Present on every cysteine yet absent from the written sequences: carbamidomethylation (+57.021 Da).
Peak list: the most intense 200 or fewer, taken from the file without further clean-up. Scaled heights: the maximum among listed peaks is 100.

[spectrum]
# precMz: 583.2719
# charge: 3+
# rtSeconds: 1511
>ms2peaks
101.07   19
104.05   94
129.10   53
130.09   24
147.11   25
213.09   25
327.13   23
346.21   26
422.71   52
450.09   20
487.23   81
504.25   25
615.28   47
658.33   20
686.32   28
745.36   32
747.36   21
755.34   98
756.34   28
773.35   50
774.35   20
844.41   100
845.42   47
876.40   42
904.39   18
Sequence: RNTDQASMPDNTAAQK
Reliability: 99%
PTMs: none; Chemical formula: C68H114N24O28S; Calculated mass: 1746.7955 Da; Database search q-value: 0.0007; Observed mass: 1746.794 Da; Order taken from the database: R1-D4, D10-A13, A14-Q15
Identified fragments:
mz,ion
844.41,y8
755.34,b7-H2O
104.05,imm. M
487.23,b4
129.10,y1-H2O
422.71,y8++
773.35,b7
615.28,b5
845.42,y8 isotope
876.40,a8
745.36,a7
686.32,b6
756.34,b7-H2O isotope
346.21,y3
147.11,y1
213.09,internal PD
130.09,y1-NH3
327.13,internal PDN
747.36,y7
774.35,b7 isotope
658.33,a6
101.07,imm. Q
904.39,b8

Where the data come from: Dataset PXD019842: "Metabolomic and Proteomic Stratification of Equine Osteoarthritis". Sampled organism(s): Equus caballus. Sample details: material: synovial fluid; extract: ProteoMiner depleted. The peptides result from digestion with trypsin. Recorded on Q Exactive.